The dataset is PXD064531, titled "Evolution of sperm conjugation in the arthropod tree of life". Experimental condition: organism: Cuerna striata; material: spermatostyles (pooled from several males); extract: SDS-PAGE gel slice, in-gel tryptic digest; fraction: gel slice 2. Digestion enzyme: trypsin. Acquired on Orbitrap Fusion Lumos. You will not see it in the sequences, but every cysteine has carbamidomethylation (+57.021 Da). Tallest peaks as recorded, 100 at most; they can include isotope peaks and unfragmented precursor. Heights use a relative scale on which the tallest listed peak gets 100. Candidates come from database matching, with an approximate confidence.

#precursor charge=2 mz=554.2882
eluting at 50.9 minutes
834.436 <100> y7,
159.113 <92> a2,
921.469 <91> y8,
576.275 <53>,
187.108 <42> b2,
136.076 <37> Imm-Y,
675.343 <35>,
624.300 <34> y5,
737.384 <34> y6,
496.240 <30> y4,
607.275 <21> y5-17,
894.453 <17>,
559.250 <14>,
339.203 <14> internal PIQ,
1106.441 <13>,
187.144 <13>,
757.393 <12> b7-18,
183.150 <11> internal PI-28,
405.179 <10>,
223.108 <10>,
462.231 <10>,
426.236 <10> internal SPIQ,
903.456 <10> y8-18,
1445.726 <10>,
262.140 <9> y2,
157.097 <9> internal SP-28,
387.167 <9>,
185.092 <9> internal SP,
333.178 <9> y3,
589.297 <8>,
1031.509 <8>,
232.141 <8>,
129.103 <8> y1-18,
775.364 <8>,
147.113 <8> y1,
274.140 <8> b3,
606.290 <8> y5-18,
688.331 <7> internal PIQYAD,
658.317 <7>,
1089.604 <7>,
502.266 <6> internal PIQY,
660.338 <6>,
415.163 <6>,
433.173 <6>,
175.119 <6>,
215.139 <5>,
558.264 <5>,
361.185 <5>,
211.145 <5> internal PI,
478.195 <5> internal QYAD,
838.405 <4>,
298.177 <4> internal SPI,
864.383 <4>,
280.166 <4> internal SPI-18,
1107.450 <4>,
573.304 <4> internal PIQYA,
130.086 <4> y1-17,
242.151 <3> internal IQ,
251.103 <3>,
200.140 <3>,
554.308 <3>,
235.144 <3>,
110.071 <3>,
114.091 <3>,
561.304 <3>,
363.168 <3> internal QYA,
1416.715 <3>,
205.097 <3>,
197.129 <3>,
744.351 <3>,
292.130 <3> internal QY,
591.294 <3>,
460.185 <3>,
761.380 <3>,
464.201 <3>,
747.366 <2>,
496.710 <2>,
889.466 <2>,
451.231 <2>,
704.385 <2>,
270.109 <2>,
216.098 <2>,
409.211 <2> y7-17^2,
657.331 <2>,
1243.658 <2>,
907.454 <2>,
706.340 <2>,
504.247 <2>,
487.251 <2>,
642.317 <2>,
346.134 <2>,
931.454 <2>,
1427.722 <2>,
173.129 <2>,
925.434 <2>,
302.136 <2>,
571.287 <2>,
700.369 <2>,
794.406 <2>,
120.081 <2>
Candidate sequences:
1. SVSPIQYADK - 99%
Mods: none
Elemental formula: C49H78N12O17
Precursor error: +1.0 ppm
Matched intensity: 63%
Observed mass: 1106.562 Da
Residues the ladder does not order: S1-V2